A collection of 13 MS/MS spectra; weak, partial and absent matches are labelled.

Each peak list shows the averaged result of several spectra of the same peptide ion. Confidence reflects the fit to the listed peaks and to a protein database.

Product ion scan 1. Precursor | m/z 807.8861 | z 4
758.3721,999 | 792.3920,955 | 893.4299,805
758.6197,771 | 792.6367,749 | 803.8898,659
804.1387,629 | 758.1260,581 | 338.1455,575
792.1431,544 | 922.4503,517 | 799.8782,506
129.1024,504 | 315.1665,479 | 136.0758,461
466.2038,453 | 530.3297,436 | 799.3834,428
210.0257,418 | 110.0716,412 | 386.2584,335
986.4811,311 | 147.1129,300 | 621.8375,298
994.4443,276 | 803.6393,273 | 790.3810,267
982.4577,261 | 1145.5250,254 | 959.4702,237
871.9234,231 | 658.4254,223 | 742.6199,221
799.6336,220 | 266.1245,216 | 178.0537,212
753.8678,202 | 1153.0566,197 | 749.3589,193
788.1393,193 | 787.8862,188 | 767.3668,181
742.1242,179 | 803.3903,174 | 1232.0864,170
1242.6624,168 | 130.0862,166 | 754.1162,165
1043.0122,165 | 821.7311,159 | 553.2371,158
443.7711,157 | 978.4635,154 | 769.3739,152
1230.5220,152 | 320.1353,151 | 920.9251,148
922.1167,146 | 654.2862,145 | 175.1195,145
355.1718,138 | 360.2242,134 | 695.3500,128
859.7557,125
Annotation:
147.1129 y1
360.2242 y3
695.3500 y19+++
792.3920 y22+++
338.1455 b3
466.2038 b4
553.2371 b5
654.2862 b6
767.3668 b7
982.4577 b10
1145.5250 b11
129.1024 y1-H2O
130.0862 y1-NH3
320.1353 b3-H2O
749.3589 b7-H2O
803.3903 p-H2O++++
803.6393 p-NH3++++
110.0716 H immonium
136.0758 Y immonium
803.8898 p-NH3++++ isotope
804.1387 p-NH3++++ 2nd isotope
Proposed peptides:
* AEHQSTLSAGYLQSHTDM[+15.9949]PGNDDLKGVNVK	highly likely, 90%
Modifications: oxidation on M18 | Intensity explained: 35%

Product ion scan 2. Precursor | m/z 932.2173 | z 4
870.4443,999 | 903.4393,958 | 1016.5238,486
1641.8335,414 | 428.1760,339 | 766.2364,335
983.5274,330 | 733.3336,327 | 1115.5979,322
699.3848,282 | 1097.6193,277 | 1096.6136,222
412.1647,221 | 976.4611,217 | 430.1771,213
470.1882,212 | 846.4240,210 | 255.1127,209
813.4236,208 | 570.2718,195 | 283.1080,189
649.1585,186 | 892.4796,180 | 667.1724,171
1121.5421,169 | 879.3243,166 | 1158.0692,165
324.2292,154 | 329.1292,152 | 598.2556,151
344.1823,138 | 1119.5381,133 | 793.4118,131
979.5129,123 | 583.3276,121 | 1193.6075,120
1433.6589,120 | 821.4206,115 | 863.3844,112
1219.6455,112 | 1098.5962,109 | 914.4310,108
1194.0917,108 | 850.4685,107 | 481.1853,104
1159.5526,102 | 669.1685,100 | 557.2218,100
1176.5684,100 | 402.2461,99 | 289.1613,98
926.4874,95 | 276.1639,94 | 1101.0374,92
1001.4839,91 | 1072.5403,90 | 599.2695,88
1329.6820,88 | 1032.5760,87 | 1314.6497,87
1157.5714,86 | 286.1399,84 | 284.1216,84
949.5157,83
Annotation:
276.1639 y2
570.2718 y4
733.3336 y5
846.4240 y6
903.4393 y7
1016.5238 y8
1115.5979 y9
1329.6820 y11
1641.8335 y14
821.4206 y14++
1032.5760 y18++
284.1216 int(PAN[+0.9840])
324.2292 int(PII)
428.1760 int(PSQD)
470.1882 int(PAN[+0.9840]GE)
Proposed peptides:
* ALMM[+15.9949]STN[+0.9840]NILSPAN[+0.9840]GEPIIVPSQDVVLGLYYMTR	less likely, 35%
* ALMM[+15.9949]STNN[+0.9840]ILSPAN[+0.9840]GEPIIVPSQDVVLGLYYMTR	less likely, 30%
* ALMM[+15.9949]STN[+0.9840]N[+0.9840]ILSPANGEPIIVPSQDVVLGLYYMTR	less likely, 15%
* ALM[+15.9949]MSTN[+0.9840]N[+0.9840]ILSPANGEPIIVPSQDVVLGLYYMTR	less likely, 10%

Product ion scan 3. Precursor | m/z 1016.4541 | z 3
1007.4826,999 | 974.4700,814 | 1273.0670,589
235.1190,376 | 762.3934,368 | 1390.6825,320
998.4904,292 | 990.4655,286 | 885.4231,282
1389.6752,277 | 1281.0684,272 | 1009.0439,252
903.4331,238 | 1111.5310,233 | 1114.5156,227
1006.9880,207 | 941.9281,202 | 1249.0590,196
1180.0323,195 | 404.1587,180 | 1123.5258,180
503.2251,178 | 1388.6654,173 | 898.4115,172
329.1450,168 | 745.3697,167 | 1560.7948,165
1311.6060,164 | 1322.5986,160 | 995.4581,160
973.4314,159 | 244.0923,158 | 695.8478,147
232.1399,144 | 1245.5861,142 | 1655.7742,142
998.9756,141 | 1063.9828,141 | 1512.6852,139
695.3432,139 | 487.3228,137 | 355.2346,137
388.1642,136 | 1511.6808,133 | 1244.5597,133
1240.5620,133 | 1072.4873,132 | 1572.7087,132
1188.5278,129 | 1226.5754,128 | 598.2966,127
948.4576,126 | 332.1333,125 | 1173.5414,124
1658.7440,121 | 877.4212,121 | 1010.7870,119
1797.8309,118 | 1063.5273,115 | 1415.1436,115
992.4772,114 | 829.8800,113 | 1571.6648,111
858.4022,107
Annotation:
762.3934 y8
877.4212 y9
974.4700 y10
1111.5310 y11
1240.5620 y12
1311.6060 y13
1511.6808 y15
1658.7440 y16
829.8800 y16++
898.4115 y17++
941.9281 y18++
1063.9828 y20++
1114.5156 y21++
1180.0323 y22++
1244.5597 y23++
1273.0670 y24++
1322.5986 y25++
1415.1436 y27++
404.1587 b4
503.2251 b5
745.3697 y8-NH3
1188.5278 b12-CH4SO
1010.7870 p-NH3+++
235.1190 int(HP)
1512.6852 y15 isotope
Proposed peptides:
* AM[+15.9949]ANVGEMTLMSHFAEAEHPDGISGAMAR	almost certain, 99%
Modifications: oxidation on M2 | Intensity explained: 42%

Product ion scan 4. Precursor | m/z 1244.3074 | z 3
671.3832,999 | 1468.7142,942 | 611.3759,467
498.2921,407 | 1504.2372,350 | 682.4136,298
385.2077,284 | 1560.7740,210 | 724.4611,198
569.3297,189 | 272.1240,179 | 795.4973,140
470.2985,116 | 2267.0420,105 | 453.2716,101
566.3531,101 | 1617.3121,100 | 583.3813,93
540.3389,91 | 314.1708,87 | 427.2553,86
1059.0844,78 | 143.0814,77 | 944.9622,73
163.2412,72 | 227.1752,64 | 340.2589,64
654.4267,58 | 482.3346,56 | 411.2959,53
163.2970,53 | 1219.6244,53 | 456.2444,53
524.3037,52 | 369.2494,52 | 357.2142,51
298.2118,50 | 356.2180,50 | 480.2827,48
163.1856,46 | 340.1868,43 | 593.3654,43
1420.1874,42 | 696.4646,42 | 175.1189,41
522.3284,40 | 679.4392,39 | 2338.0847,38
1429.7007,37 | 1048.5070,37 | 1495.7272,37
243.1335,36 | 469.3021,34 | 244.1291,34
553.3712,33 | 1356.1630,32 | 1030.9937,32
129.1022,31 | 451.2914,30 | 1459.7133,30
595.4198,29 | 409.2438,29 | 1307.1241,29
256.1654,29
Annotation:
175.1189 y1
671.3832 y6
1429.7007 y14
944.9622 y18++
1030.9937 y20++
1356.1630 y25++
1420.1874 y27++
1468.7142 y28++
1504.2372 y29++
1560.7740 y30++
1617.3121 y31++
143.0814 b2
272.1240 b3
385.2077 b4
498.2921 b5
611.3759 b6
724.4611 b7
795.4973 b8
1459.7133 y28-H2O++
1495.7272 y29-NH3++
480.2827 b5-H2O
593.3654 b6-H2O
244.1291 a3
357.2142 a4
470.2985 a5
583.3813 a6
696.4646 a7
227.1752 int(LL)
243.1335 int(EL)
298.2118 int(LLA)
314.1708 int(AEL)
340.2589 int(LLL)
356.2180 int(ELL)
411.2959 int(LLLA)
427.2553 int(AELL)
469.3021 int(ELLL)
Proposed peptides:
* AAELLLLAPGAVQIFYGDESSRPFGPTGSDPLQGTR	highly likely, 90%
Modifications: none | Intensity explained: 75%

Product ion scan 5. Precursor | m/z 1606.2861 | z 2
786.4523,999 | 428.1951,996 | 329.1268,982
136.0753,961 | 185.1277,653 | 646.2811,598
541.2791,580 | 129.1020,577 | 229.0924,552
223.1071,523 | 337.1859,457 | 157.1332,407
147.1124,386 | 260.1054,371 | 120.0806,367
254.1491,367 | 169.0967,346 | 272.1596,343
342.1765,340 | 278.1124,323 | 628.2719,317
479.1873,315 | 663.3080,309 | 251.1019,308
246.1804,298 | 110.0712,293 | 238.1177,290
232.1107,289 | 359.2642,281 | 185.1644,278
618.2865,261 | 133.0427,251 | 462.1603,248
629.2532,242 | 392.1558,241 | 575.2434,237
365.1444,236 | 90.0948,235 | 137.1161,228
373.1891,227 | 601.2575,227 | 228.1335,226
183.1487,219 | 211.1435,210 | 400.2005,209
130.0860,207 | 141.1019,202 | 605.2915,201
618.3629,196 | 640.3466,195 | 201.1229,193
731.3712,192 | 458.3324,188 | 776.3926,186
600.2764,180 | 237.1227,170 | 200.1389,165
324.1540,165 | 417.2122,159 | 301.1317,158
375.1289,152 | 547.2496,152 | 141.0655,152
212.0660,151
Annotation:
147.1124 y1
246.1804 y2
359.2642 y3
458.3324 y4
618.3629 y5
786.4523 y7
185.1277 b2
272.1596 b3
663.3080 b6
776.3926 b7
129.1020 y1-H2O
130.0860 y1-NH3
254.1491 b3-H2O
417.2122 b4-H2O
646.2811 b6-NH3
157.1332 a2
329.1268 int(PAC[+57.0215])
342.1765 int(NNI)
365.1444 int(SYN)
373.1891 int(C[+57.0215]VI)
392.1558 int(YNN)
428.1951 int(PAC[+57.0215]V)
479.1873 int(SYNN)
541.2791 int(PAC[+57.0215]VI)
640.3466 int(PAC[+57.0215]VIV)
120.0806 F immonium
133.0427 C(cam) immonium
136.0753 Y immonium
Proposed peptides:
* ALSYNNIADTDAALEC[+57.0215]VKEFAEPAC[+57.0215]VIVK	highly likely, 90%
Modifications: carbamidomethylation on C16 and carbamidomethylation on C25 | Intensity explained: 56%

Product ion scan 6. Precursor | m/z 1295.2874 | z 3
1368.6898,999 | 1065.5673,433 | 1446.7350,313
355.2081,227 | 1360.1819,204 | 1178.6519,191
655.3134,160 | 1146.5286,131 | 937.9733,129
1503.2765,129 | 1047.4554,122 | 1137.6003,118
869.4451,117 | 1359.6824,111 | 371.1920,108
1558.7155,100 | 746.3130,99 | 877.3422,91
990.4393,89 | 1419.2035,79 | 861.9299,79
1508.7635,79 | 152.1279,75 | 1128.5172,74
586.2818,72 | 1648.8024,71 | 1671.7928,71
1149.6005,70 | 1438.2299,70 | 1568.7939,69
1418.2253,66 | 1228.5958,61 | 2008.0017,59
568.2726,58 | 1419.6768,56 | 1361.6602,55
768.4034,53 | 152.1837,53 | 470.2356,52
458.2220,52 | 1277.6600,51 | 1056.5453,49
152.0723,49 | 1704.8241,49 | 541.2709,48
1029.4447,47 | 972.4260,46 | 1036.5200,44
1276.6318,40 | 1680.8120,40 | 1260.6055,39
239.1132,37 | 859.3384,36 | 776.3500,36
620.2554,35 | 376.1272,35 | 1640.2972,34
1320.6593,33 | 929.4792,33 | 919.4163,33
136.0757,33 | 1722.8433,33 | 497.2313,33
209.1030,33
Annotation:
355.2081 y3
470.2356 y4
541.2709 y5
655.3134 y6
768.4034 y7
869.4451 y8
1065.5673 y10
1178.6519 y11
1419.2035 y26++
371.1920 b4
458.2220 b5
586.2818 b6
746.3130 b7
877.3422 b8
990.4393 b9
1047.4554 b10
1146.5286 b11
1558.7155 b29++
1704.8241 y31-H2O++
568.2726 b6-H2O
859.3384 b8-H2O
972.4260 b9-H2O
1029.4447 b10-H2O
1128.5172 b11-H2O
209.1030 int(HA)
376.1272 int(SQC[+57.0215])
136.0757 Y immonium
Proposed peptides:
* ADLASQC[+57.0215]MLGVPSYDRPLVQ[+0.9840]GDTN[+0.9840]DLPVTINADHAK	highly likely, 85%
* something else	less likely, 15%
Modifications: carbamidomethylation on C7, deamidation on Q20 and deamidation on N24 | Intensity explained: 43%

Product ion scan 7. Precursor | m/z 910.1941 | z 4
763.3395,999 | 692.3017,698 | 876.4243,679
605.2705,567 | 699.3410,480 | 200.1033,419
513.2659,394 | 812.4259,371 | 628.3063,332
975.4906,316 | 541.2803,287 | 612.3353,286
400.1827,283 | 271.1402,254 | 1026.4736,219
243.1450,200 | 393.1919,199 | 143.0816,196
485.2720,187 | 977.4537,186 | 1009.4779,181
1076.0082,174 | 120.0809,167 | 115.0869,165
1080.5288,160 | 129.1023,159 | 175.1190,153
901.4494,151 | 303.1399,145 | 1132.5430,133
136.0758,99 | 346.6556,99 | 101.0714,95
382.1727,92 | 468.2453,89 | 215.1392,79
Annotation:
175.1190 y1
393.1919 y3
605.2705 y5
303.1399 y5++
692.3017 y6
346.6556 y6++
763.3395 y7
382.1727 y7++
876.4243 y8
975.4906 y9
1009.4779 y27+++
143.0816 b2
200.1033 b3
271.1402 b4
400.1827 b5
513.2659 b6
612.3353 b7
541.2803 y5-CH4SO
628.3063 y6-CH4SO
699.3410 y7-CH4SO
812.4259 y8-CH4SO
115.0869 a2
243.1450 a4
485.2720 a6
101.0714 Q immonium
120.0809 F immonium
Proposed peptides:
* AAGAELVGMEDLAEQIKKGEM[+15.9949]NFDVVIASPDAM[+15.9949]R	about even, 50%
* AAGAELVGM[+15.9949]EDLAEQIKKGEMNFDVVIASPDAM[+15.9949]R	about even, 40%

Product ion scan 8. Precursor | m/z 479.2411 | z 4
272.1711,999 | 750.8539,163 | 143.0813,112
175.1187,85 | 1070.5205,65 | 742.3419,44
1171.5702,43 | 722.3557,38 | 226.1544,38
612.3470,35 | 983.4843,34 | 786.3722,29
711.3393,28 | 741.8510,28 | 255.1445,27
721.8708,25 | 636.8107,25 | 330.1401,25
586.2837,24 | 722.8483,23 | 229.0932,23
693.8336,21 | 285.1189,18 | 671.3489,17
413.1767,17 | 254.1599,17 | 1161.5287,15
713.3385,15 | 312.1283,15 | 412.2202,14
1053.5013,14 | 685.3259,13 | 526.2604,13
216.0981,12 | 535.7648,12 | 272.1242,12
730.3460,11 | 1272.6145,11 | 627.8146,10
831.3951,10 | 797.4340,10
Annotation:
175.1187 y1
272.1711 y2
612.3470 y5
797.4340 y7
671.3489 y13++
721.8708 y14++
143.0813 b2
254.1599 y2-H2O
255.1445 y2-NH3
216.0981 int(NT)
226.1544 int(PK)
229.0932 int(GGN)
330.1401 int(GGNT)
412.2202 int(APKD)
Proposed peptides:
* AAGGNTTSGSKGQNAPKDPR	highly likely, 90%
Modifications: none | Intensity explained: 66%

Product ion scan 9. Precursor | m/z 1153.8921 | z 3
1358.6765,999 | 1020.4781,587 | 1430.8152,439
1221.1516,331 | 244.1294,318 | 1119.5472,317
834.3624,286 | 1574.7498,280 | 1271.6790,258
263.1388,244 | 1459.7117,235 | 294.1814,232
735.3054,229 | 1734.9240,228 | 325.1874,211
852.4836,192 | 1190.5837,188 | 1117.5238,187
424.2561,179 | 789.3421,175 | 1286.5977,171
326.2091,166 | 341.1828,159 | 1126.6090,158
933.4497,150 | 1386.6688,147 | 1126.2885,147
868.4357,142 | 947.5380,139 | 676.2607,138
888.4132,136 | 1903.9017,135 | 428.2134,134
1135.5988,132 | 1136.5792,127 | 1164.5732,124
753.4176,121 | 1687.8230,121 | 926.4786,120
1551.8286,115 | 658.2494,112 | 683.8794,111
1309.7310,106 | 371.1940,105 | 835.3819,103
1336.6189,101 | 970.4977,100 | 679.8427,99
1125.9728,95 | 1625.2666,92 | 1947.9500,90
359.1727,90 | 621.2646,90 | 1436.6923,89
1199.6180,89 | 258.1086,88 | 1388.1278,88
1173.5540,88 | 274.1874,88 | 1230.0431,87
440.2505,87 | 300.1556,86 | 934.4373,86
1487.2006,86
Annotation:
621.2646 y5
735.3054 y6
834.3624 y7
933.4497 y8
1020.4781 y9
1119.5472 y10
1190.5837 y11
679.8427 y13++
1459.7117 y14
1574.7498 y15
1687.8230 y16
1903.9017 y18
676.2607 b6
789.3421 b7
888.4132 b8
1117.5238 b11
1173.5540 y11-NH3
658.2494 b6-H2O
258.1086 int(EQ)
341.1828 int(P[+15.9949]QV)
440.2505 int(P[+15.9949]QVV)
934.4373 y8 isotope
Proposed peptides:
* ADEQTMIVSAAP[+15.9949]QVVSELDTPAAVSVVNGEEMR	almost certain, 98%
Modifications: oxidation on P12 | Intensity explained: 36%

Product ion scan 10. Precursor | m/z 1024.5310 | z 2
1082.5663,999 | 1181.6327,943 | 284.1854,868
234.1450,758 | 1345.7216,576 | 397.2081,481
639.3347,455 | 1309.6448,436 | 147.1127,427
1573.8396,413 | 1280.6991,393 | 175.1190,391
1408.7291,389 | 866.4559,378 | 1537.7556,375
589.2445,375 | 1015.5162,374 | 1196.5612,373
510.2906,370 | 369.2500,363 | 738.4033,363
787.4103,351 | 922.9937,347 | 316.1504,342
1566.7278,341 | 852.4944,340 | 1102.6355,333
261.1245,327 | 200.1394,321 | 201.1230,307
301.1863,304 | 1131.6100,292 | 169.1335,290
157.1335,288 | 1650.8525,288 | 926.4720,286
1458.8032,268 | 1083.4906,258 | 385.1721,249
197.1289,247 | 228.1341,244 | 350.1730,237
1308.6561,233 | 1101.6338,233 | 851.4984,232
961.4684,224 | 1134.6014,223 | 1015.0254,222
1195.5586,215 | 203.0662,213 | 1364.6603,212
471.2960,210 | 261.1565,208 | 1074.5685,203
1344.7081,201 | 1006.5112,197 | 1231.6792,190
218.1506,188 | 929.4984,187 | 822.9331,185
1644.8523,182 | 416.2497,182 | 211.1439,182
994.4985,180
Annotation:
147.1127 y1
218.1506 y2
1134.6014 y11
1364.6603 y13
1566.7278 y15
369.2500 b4
200.1394 y2-H2O
201.1230 y2-NH3
1083.4906 b11-NH3
1196.5612 b12-H2O
157.1335 a2
1015.5162 p-H2O++
Proposed peptides:
* AILALSDN[+0.9840]DADNAFVVLSAK	highly likely, 85%
* something else	less likely, 15%
Modifications: deamidation on N8 | Intensity explained: 17%

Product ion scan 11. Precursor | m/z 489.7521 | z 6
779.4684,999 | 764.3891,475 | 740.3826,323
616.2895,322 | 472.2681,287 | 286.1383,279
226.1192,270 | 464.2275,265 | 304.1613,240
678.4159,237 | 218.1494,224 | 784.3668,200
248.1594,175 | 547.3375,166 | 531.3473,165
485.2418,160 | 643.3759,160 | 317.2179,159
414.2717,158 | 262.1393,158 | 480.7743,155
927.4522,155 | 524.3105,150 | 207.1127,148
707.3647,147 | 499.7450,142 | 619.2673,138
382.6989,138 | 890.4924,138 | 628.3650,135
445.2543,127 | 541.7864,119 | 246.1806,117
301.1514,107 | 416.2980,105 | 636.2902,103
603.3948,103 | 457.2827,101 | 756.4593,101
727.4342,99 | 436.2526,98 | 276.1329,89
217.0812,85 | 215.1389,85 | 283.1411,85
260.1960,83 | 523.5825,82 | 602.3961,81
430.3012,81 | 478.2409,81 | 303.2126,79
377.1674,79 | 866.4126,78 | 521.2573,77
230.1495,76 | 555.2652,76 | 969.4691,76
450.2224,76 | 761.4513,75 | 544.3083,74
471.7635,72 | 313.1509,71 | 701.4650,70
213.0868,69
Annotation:
303.2126 y2
416.2980 y3
547.3375 y4
707.3647 y5
764.3891 y6
382.6989 y6++
927.4522 y7
464.2275 y7++
499.7450 y8++
784.3668 y13++
969.4691 b8
485.2418 b8++
541.7864 b9++
555.2652 y9-H2O++
313.1509 int(PQS)
Proposed peptides:
* AKKPDNWEIVGKPQSQEAYGC[+57.0215]MLRK	highly likely, 90%
Modifications: carbamidomethylation on C21 | Intensity explained: 24%

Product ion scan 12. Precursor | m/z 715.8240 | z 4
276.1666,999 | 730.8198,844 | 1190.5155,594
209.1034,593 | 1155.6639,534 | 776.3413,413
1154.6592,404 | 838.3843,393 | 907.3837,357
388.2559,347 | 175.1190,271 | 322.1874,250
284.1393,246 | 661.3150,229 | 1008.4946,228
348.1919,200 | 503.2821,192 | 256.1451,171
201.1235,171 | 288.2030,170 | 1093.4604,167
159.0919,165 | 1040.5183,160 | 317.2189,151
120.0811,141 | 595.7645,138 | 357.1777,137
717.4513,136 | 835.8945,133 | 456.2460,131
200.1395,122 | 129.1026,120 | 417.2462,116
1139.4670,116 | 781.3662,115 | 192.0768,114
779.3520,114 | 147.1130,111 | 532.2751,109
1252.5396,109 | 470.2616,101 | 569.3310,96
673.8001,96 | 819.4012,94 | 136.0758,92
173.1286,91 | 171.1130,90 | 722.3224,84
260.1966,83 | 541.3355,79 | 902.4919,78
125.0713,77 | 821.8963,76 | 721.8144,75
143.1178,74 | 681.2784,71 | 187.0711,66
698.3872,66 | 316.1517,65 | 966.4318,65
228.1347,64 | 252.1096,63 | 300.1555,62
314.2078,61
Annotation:
175.1190 y1
288.2030 y2
417.2462 y3
532.2751 y4
661.3150 y5
776.3413 y6
907.3837 y7
1093.4604 y8
1190.5155 y9
595.7645 y9++
209.1034 b2
322.1874 b3
966.4318 b11
673.8001 b14++
730.8198 b15++
779.3520 b16++
835.8945 b17++
721.8144 b15-H2O++
143.1178 int(IG-CO)
171.1130 int(IG)
187.0711 int(GE)
228.1347 int(IGG)
252.1096 int(HN)
256.1451 int(PW-CO)
284.1393 int(PW)
159.0919 W immonium
722.3224 b15-H2O++ isotope
Proposed peptides:
* AHIGGN[+0.9840]GTAGEWGHNPLPWMDEDELR	almost certain, 98%
Modifications: deamidation on N6 | Intensity explained: 48%

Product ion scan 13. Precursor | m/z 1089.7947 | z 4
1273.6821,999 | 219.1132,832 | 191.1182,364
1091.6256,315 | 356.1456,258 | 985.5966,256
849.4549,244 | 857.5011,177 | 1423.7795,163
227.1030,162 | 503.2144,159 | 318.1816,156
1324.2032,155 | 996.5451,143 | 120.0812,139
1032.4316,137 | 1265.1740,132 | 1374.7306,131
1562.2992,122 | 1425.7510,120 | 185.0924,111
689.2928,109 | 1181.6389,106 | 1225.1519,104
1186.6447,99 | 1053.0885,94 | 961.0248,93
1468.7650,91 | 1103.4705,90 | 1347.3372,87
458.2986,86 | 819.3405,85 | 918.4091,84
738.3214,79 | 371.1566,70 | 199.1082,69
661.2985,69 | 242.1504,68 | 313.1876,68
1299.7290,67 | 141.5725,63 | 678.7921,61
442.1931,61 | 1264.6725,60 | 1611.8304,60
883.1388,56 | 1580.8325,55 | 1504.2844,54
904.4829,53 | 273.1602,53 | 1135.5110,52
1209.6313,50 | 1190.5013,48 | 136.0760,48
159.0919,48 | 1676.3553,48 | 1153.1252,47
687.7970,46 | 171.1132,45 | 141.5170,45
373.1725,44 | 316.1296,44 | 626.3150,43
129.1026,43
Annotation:
857.5011 y7
985.5966 y8
1580.8325 y13
904.4829 y15++
961.0248 y16++
996.5451 y17++
1053.0885 y18++
1153.1252 y20++
1181.6389 y21++
1225.1519 y22++
1273.6821 y23++
849.4549 y23+++
1324.2032 y24++
883.1388 y24+++
1374.7306 y25++
1468.7650 y27++
1504.2844 y28++
219.1132 b2
318.1816 b3
1135.5110 b9
129.1026 y1-H2O
1264.6725 y23-H2O++
1265.1740 y23-NH3++
191.1182 a2
171.1132 int(TP-CO)
185.0924 int(PS)
199.1082 int(TP)
227.1030 int(PE)
242.1504 int(LQ)
313.1876 int(ALQ)
316.1296 int(WE)
356.1456 int(PEE)
371.1566 int(PSGE)
373.1725 int(VDAS)
442.1931 int(PSGEA)
503.2144 int(PEEF)
689.2928 int(PEEFW)
120.0812 F immonium
159.0919 W immonium
Proposed peptides:
* AFVPEEFWEVDASTTTPSGEALALQVTHQNDKPFRPVNK	highly likely, 90%
Modifications: none | Intensity explained: 73%

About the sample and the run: Origin (species): Escherichia coli. Acquired with HCD fragmentation.